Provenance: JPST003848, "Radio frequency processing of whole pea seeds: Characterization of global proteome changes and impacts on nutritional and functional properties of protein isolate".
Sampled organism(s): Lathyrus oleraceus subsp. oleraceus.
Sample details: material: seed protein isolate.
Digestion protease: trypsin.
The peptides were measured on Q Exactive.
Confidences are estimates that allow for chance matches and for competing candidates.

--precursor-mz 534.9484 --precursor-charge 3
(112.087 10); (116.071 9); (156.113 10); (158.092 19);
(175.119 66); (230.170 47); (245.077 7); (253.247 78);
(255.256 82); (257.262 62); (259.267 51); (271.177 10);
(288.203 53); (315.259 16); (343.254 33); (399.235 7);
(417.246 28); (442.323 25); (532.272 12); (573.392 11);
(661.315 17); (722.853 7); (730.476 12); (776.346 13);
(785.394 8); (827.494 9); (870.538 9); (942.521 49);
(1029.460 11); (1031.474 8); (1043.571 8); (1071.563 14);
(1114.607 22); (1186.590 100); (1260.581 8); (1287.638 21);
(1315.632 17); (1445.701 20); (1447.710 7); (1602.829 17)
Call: [TMT6plex]-LVNRDDEDELR (confident, 99%)
PTMs: a TMT 6/10/11-plex tag on the N-terminus; Theoretical neutral mass: 1601.8212 Da; Error: +1.4 ppm; Intensity explained: 61%; Bond coverage: 8 of 10; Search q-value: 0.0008; Observed mass: 1601.823 Da; Cleavage: one end was not made by the enzyme; Order taken from the database: N3-D5
Labelled peaks: b(8) (1186.59), y(1) (175.12), y(2) (288.20), b(6) (942.52), cleaved tag (230.17), b(1) (343.25), y(3) (417.25), b(2) (442.32), a(9) (1287.64), y(1)-NH3 (158.09), b(9) (1315.63), y(5) (661.32), prec (1602.83), a(1) (315.26), b(7) (1071.56), y(6) (776.35), y(4) (532.27), y(8)-H2O (1029.46), y(2)-NH3 (271.18), immonium R-NH3 (112.09), b(5) (827.49), y(10) (1260.58), a(7) (1043.57), y(3)-H2O (399.24), internal DE (245.08)